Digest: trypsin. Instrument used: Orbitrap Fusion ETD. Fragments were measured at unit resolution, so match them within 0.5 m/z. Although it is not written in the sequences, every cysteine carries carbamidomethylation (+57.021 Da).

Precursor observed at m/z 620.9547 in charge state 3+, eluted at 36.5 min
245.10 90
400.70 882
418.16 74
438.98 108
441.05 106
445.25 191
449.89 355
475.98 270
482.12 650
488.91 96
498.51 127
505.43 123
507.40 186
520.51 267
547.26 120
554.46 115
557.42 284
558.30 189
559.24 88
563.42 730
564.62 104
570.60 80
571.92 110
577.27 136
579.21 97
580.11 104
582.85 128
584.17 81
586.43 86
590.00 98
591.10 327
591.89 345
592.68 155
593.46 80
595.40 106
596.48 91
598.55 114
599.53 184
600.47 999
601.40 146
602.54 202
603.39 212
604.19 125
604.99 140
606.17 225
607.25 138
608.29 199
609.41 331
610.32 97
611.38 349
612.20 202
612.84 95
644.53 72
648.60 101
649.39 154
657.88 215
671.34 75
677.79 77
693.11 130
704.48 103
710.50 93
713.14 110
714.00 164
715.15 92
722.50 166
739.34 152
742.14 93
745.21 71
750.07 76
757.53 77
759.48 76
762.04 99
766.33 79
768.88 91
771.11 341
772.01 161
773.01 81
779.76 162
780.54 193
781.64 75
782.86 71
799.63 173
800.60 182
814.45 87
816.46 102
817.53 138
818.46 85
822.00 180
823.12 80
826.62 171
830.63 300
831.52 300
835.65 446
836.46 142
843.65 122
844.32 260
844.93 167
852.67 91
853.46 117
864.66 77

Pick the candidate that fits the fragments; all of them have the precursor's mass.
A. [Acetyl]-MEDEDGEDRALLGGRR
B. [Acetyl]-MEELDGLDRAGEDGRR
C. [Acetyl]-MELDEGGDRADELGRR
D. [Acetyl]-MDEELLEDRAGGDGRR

A, namely [Acetyl]-MEDEDGEDRALLGGRR. b and y ions matched to peaks: 16 for A, 7 for B, 7 for C and 8 for D.

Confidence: very strong
Ions assigned: {"y11++": 600.47, "y11+++": 400.70, "b8++ or y13+++": 482.12, "y8++": 449.89, "y12++": 657.88, "y4+": 445.25, "y9++": 507.40, "y13++": 722.50, "b4+": 547.26, "y10++": 571.92, "y6+": 671.34, "b3+": 418.16}